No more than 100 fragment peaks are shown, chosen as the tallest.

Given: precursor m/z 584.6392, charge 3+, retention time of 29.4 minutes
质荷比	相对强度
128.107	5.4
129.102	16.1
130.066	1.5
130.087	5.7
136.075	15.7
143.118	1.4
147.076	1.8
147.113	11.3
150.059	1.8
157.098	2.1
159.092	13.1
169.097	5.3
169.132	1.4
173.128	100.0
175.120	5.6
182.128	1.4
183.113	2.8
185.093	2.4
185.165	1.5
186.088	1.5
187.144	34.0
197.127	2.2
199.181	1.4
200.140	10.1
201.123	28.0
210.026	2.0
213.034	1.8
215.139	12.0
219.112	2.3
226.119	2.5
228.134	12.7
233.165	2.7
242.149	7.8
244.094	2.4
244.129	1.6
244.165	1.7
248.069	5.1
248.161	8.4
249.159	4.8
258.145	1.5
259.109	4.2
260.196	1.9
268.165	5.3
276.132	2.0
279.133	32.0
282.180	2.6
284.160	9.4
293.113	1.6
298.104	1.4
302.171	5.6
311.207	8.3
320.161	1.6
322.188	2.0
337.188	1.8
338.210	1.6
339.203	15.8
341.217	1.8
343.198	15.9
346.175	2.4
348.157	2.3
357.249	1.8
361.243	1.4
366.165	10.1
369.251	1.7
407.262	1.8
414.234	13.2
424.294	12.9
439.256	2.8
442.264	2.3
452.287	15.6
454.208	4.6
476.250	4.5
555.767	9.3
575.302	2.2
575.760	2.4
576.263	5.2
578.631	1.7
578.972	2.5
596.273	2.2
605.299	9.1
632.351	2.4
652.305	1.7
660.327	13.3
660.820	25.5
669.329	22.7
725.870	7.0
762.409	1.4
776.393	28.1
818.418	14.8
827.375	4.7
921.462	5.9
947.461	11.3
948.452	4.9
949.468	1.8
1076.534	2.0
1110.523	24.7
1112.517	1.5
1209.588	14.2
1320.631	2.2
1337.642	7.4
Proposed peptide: TVTIQVYEGERPMTK (firm)
Modifications: none
Theoretical neutral mass: 1750.8924 Da
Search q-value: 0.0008
Organism: Psylliodes chrysocephalus
Observed mass: 1750.896 Da
Residues the ladder does not order: T1-V2, G9-E10, P12-M13
Identified fragments: a2+ (173.13), internal-TI-CO (187.14), y13++ (776.39), b2+ (201.12), y11-NH3++ (660.82), y9+ (1110.52), y11++ (669.33), y1-H2O+ (129.10), internal-TIQ (343.20), imm Y (136.08), y7+ (818.42), y10+ (1209.59), y11-H2O++ (660.33), internal-QV (228.13), internal-TI (215.14), y1+ (147.11), y8+ (947.46), internal-QV-CO (200.14), b3-H2O+ (284.16), y9++ (555.77), y10++ (605.30), y2+ (248.16), internal-IQ (242.15), y11+ (1337.64), y12++ (725.87), y1-NH3+ (130.09), b3+ (302.17), y4+ (476.25), b2-H2O+ (183.11), y5+ (632.35), internal-VTIQ (442.26), y11-NH3+ (1320.63), internal-TI-H2O (197.13), internal-IQV (341.22), p-H2O+++ (578.63), internal-YE (293.11)

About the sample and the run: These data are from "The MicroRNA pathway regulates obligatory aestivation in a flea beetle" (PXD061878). Material from Psylliodes chrysocephalus was analysed. Protease for the digest: trypsin. The instrument was Q Exactive, and the fragmentation method was HCD.